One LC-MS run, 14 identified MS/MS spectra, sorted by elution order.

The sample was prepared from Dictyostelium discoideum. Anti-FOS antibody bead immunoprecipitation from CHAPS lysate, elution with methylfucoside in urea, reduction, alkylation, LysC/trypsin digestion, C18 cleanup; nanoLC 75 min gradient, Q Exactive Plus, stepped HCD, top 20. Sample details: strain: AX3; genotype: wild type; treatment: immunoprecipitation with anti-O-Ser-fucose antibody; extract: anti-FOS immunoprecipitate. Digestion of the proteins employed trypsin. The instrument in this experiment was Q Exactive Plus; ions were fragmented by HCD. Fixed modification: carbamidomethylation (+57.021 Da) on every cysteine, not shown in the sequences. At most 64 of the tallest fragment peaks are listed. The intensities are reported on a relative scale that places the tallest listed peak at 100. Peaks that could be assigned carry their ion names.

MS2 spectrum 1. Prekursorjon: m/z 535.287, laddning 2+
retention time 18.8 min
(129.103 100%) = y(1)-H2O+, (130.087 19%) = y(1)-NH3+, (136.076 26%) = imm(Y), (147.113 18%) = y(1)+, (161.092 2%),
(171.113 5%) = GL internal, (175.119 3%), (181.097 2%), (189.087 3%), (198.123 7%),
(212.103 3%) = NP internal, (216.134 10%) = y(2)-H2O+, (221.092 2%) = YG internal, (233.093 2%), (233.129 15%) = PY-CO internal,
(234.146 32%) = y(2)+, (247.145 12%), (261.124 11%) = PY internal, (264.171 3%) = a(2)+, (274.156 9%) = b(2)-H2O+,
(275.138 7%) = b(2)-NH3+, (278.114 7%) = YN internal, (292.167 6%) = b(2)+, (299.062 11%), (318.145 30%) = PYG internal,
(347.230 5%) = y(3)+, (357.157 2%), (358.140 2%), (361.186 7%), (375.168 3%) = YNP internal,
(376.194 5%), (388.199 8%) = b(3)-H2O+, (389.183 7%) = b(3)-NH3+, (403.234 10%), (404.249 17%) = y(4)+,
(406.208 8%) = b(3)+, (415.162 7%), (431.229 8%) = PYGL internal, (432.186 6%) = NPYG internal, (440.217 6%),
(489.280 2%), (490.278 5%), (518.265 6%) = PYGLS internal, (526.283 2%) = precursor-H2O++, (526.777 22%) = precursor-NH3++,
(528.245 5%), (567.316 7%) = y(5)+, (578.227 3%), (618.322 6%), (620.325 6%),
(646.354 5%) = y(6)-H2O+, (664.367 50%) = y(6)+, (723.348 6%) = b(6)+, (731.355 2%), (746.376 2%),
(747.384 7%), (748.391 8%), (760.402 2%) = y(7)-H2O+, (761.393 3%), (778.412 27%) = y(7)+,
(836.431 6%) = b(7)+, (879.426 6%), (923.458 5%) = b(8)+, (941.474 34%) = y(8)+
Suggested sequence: KYNPYGLSK [secure]
Mods: none

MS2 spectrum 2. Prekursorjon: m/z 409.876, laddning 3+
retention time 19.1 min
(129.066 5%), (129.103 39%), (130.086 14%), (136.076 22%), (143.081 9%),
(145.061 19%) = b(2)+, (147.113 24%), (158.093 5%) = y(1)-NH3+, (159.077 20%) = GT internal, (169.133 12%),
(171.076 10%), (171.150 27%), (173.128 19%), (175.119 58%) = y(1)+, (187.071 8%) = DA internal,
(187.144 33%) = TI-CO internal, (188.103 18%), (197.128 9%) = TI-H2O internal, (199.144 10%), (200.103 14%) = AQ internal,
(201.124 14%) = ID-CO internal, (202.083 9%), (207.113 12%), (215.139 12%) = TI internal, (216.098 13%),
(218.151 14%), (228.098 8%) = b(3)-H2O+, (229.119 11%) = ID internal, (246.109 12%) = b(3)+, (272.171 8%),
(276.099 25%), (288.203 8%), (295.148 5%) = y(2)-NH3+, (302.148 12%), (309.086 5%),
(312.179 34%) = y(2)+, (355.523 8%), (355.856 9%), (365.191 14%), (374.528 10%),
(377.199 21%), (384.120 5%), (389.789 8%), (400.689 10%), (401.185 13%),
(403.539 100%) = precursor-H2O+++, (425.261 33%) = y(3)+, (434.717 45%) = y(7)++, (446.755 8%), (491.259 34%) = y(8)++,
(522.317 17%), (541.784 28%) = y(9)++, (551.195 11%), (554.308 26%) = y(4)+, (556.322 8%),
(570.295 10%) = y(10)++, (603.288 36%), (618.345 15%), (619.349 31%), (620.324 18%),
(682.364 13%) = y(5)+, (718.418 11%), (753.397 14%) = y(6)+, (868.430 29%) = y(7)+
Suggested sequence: SGTIDAQEIHR picked at isotope +1 [secure]
Mods: none

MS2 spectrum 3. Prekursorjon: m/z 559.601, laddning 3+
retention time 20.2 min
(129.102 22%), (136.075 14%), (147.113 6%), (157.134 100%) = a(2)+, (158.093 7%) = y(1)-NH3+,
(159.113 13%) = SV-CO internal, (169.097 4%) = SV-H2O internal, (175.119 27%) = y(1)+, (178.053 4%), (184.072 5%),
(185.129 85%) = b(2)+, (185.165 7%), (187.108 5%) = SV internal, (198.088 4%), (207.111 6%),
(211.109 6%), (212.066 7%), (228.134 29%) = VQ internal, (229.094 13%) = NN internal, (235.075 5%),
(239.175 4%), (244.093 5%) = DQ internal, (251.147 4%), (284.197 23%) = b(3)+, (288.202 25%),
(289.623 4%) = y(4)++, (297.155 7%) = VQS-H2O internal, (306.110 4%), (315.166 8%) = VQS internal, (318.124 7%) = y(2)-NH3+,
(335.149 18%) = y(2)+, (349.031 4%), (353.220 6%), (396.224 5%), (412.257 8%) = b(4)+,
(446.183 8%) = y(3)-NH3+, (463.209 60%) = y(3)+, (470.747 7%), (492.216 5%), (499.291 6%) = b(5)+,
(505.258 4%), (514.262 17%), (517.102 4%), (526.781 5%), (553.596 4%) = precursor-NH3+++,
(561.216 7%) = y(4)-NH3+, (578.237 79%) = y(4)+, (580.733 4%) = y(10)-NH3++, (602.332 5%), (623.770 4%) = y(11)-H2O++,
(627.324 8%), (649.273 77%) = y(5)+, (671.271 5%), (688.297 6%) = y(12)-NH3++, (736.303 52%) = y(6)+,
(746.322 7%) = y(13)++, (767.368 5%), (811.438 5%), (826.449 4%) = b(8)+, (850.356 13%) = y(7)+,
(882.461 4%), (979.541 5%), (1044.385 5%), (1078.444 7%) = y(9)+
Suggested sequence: AIVQSVNNNSADQCR picked at isotope +1 [secure]
Mods: only the fixed ones

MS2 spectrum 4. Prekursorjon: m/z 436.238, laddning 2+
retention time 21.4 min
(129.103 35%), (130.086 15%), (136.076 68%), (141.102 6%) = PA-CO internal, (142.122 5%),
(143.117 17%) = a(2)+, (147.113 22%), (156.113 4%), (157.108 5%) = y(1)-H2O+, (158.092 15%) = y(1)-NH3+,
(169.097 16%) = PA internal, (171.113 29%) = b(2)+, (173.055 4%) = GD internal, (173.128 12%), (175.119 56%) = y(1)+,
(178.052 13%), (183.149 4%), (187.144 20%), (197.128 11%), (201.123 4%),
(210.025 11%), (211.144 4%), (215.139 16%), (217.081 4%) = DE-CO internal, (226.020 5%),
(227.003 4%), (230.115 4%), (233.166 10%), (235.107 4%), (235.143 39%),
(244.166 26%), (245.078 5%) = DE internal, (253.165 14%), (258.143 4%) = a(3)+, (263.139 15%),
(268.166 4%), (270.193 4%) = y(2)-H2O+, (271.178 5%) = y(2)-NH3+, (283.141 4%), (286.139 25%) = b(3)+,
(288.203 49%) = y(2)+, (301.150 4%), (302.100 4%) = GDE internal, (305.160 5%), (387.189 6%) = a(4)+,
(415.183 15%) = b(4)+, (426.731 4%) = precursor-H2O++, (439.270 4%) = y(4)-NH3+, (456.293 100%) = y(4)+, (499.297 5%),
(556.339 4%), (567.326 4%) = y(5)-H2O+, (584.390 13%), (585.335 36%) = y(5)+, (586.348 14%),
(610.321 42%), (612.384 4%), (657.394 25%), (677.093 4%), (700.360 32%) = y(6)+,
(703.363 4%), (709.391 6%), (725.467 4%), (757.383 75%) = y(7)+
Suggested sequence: LGDEPAIR picked at isotope +1 [secure]
Mods: none

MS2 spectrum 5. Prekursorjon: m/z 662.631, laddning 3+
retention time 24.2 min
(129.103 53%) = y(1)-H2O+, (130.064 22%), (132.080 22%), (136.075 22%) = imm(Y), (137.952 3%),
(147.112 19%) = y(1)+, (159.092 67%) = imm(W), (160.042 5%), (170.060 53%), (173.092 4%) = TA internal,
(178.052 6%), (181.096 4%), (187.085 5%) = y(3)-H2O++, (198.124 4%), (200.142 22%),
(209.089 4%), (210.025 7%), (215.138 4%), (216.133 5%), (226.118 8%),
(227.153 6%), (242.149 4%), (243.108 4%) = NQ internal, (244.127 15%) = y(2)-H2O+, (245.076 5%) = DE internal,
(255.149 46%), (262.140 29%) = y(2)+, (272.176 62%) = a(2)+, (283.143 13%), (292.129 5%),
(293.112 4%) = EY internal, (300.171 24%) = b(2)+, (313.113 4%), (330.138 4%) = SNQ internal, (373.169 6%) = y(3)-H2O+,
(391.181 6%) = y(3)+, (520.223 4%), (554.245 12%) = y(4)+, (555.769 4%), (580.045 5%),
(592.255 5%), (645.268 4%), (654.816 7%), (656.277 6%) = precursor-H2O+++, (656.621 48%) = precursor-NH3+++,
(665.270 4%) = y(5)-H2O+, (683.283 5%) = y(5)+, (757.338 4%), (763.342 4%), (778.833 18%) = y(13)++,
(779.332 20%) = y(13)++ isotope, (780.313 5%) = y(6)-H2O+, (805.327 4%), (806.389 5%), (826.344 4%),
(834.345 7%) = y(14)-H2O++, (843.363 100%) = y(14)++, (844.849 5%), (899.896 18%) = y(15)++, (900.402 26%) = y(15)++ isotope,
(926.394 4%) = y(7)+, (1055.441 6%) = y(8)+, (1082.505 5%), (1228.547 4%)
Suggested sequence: WLESNQTAEKDEYEDK picked at isotope +1 [secure]
Mods: none

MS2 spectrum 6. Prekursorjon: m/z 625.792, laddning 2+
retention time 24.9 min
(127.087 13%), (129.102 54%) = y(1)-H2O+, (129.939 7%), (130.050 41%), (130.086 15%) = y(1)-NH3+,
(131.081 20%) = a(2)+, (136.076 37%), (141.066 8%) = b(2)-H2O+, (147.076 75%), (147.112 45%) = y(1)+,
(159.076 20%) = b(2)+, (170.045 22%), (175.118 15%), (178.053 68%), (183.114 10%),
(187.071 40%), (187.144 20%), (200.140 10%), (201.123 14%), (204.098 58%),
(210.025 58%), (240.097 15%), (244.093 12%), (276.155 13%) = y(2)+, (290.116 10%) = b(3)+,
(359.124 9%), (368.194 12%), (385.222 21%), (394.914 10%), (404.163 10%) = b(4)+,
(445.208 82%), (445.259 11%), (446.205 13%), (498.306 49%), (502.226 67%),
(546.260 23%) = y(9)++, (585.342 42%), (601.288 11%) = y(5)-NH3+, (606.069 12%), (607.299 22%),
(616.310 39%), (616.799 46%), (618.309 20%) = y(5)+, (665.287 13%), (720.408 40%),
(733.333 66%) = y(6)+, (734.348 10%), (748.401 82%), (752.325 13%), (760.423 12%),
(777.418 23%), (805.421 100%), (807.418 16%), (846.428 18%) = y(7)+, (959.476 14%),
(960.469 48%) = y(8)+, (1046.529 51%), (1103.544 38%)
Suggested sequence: SAMNIDQDVEK picked at isotope +1 [secure]
Mods: none

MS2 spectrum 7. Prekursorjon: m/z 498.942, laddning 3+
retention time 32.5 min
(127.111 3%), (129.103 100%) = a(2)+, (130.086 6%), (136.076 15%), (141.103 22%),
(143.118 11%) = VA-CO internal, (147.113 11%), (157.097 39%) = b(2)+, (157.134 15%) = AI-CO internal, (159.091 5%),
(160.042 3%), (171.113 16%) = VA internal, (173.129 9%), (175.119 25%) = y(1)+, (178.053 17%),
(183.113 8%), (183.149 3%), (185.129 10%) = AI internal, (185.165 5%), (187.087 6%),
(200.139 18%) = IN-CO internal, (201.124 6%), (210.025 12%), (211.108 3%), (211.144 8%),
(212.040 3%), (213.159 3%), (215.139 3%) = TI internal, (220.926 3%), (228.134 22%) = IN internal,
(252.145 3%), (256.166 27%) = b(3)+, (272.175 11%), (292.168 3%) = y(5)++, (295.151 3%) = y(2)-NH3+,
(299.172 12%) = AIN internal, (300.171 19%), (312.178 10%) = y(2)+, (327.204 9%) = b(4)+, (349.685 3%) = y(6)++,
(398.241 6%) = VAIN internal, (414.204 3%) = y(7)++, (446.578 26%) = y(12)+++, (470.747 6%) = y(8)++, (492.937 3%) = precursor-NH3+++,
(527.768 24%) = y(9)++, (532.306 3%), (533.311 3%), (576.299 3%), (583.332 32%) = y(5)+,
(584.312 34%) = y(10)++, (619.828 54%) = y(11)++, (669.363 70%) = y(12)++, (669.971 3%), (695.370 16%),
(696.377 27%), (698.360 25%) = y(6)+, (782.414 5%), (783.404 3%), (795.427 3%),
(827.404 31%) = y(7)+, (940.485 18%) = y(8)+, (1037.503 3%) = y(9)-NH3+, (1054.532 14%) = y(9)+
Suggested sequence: GVVAINLEDGTIHR picked at isotope +1 [secure]
Mods: none

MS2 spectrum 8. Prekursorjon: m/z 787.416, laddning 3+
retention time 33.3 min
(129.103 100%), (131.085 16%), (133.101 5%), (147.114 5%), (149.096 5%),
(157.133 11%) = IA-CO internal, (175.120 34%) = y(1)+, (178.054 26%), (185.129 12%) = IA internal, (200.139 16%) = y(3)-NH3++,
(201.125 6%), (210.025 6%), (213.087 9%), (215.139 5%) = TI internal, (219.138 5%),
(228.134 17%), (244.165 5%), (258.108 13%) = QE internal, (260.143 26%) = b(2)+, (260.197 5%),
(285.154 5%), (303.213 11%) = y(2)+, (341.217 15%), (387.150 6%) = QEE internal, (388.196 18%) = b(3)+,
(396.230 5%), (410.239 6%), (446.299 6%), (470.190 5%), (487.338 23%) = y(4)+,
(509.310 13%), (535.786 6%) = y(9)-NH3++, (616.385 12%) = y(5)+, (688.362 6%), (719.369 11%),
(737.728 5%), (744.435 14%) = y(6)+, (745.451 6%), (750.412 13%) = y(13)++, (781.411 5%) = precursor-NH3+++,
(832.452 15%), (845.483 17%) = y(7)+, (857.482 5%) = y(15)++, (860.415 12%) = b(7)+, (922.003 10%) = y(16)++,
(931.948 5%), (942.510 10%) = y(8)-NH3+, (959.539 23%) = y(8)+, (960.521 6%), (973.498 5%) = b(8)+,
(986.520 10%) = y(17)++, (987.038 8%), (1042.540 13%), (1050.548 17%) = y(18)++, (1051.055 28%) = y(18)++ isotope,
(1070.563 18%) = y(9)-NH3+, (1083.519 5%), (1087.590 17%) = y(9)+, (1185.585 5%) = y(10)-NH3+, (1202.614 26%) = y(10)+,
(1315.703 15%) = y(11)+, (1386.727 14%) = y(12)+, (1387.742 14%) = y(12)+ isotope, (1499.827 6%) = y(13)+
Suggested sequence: MKQEETIIALDQNTQEALKR picked at isotope +1 [secure]
Mods: none

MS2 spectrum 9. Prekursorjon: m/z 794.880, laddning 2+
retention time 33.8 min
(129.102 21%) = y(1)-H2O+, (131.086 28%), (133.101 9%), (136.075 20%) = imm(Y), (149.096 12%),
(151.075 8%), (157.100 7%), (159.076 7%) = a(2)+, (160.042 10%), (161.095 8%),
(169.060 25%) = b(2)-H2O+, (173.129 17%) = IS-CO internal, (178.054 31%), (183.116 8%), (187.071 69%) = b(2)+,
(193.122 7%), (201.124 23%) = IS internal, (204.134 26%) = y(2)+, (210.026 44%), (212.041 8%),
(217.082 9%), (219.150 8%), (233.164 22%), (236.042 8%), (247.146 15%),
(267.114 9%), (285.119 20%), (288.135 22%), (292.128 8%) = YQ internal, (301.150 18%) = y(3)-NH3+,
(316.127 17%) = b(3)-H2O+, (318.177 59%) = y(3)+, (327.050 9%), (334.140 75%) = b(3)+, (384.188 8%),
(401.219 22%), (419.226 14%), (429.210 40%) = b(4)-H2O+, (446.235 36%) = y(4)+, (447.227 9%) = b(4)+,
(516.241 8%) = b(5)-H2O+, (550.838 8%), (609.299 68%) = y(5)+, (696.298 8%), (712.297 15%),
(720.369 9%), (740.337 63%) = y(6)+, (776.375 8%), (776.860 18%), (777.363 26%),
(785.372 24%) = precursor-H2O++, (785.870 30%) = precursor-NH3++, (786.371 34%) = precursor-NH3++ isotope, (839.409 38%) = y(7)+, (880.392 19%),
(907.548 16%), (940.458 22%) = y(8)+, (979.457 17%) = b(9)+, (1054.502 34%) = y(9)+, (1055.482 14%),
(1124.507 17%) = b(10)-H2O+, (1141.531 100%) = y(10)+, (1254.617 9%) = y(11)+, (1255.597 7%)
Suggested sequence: EGFISNTVMYQNGK picked at isotope +1 [secure]
Mods: none

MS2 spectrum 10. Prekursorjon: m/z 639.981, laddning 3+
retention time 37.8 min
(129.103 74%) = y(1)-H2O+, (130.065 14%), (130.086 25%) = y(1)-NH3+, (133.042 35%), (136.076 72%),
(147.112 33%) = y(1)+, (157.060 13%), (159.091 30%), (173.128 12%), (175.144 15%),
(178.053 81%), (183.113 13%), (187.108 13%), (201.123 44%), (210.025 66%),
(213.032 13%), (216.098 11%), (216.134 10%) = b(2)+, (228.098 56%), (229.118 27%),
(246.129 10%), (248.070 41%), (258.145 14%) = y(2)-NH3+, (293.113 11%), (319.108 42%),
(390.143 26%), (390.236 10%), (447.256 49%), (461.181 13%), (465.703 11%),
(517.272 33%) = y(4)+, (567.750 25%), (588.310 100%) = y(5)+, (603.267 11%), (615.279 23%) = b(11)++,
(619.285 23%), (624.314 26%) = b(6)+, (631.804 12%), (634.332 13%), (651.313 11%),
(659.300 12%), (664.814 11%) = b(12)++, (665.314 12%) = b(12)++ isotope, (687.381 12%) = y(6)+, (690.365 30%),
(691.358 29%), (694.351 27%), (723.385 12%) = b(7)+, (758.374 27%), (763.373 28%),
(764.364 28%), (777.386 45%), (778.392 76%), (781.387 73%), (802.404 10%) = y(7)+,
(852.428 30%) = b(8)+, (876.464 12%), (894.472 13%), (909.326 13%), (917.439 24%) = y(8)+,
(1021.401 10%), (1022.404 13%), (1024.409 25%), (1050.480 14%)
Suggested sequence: SKGFGFVEFDDVANQQK picked at isotope +2 [secure]
Mods: none

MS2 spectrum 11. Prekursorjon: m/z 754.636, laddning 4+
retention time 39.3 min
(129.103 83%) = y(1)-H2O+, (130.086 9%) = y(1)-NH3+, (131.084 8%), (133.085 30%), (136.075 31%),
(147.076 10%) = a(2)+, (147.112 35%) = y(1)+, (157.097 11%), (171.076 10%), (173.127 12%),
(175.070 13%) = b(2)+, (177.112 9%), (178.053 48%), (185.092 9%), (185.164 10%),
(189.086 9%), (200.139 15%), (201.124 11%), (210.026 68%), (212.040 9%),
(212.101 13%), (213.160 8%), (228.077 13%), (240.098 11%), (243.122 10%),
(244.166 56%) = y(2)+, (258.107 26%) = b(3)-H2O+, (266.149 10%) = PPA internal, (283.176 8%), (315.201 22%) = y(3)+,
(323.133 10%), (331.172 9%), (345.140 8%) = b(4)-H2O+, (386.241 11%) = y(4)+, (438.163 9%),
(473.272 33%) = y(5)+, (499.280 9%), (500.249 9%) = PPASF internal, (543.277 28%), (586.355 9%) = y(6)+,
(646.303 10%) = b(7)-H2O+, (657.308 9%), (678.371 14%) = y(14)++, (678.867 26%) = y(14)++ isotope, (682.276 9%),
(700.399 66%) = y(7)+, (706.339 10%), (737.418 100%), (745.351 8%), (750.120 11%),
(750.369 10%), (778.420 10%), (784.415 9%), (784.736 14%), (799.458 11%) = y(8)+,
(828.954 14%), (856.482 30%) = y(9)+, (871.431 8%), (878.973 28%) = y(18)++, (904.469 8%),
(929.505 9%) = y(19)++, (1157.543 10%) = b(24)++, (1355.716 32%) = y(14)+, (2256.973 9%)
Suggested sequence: SSTSTSLFGSSNTTTAKPPASFGVNLSAAPK picked at isotope +2 [probable]
Mods: none

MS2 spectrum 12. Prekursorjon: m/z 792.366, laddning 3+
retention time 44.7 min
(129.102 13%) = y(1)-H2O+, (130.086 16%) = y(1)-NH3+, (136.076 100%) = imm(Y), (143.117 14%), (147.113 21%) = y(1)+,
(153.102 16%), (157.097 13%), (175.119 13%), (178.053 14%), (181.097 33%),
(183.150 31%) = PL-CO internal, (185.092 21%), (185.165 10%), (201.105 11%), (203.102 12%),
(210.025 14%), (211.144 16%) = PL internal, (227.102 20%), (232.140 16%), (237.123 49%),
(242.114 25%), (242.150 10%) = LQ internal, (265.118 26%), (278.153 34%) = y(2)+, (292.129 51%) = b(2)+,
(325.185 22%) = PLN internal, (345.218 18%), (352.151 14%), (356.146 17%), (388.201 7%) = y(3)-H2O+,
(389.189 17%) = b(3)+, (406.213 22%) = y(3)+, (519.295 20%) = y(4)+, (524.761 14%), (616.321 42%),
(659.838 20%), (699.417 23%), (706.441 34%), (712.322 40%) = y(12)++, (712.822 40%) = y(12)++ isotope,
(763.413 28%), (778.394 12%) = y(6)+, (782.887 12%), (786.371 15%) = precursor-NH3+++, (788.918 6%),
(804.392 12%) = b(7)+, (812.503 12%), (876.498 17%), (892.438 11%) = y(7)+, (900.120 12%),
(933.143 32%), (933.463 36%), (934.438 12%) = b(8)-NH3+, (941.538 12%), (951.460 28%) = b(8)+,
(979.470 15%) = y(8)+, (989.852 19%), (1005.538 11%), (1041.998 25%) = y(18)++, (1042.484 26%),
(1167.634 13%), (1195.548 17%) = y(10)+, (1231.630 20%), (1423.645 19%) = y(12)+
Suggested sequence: YQPLNSTFPMSESNCVLQMK picked at isotope +1 [secure]
Mods: only the fixed ones

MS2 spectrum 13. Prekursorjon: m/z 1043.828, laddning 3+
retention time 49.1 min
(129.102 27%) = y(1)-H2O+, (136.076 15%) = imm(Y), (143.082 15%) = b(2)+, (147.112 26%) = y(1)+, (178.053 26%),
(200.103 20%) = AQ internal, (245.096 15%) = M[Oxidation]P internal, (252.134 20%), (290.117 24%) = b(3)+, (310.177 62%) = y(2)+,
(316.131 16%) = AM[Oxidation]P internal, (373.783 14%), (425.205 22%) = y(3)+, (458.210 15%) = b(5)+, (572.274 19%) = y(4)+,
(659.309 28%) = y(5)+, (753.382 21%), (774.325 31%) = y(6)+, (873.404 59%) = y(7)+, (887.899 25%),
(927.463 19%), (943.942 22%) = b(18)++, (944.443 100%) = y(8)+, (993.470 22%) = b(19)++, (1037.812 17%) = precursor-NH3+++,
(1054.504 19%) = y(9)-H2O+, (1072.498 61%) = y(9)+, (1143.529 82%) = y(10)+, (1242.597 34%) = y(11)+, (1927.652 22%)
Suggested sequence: AAM[Oxidation]PAPTAVKESEESEEIVAQAVDSFDYK picked at isotope +1 [secure]
Mods: oxidation on M3

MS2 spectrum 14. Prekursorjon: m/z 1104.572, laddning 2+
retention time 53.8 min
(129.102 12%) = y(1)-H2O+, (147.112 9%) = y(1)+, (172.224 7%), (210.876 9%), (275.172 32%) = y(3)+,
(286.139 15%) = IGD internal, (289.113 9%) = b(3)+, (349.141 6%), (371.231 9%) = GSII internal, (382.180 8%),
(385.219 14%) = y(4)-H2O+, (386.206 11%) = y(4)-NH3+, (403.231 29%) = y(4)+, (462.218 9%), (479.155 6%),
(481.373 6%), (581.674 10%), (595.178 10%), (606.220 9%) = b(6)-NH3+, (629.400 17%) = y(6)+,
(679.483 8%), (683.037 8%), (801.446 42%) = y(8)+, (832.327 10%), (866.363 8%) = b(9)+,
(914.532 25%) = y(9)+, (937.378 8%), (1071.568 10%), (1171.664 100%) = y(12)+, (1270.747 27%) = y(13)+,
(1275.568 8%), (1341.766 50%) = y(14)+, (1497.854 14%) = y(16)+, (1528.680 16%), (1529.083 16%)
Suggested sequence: SSNYNGSGVAVGSIIGDLIQGAK picked at isotope +1 [secure]
Mods: none